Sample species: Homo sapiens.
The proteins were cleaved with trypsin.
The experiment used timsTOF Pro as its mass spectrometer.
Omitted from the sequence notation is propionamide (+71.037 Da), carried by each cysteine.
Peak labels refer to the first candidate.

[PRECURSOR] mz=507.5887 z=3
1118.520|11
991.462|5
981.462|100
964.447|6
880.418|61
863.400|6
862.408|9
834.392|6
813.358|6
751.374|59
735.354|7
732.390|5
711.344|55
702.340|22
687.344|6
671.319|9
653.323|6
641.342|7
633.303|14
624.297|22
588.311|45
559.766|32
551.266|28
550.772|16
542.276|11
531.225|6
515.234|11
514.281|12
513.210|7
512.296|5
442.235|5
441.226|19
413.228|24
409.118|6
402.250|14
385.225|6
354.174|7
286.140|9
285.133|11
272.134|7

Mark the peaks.
| m/z | ion |
|---|---|
| 402.250 | y3 +LNR |
| 588.311 | y5 +GE |
| 751.374 | y6 +Y |
| 880.418 | y7 +E |
| 981.462 | y8 +T |
| 1118.520 | y9 +H |
| 559.766 | y9²⁺ |
| 633.303 | y10²⁺ +F |
| 711.344 | y12²⁺ +GV |
| 641.342 | b6 |
| 272.134 | y2-NH3 |
| 862.408 | y7-H2O |
| 863.400 | y7-NH3 |
| 964.447 | y8-NH3 |
| 624.297 | y10-H2O²⁺ |
| 702.340 | y12-H2O²⁺ |
| 385.225 | b4-H2O |
| 285.133 | int. FH |
| 441.226 | int. GVFH |
| 531.225 | int. HTEY |

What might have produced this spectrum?
1. VGVFHTEYGELNR (99%)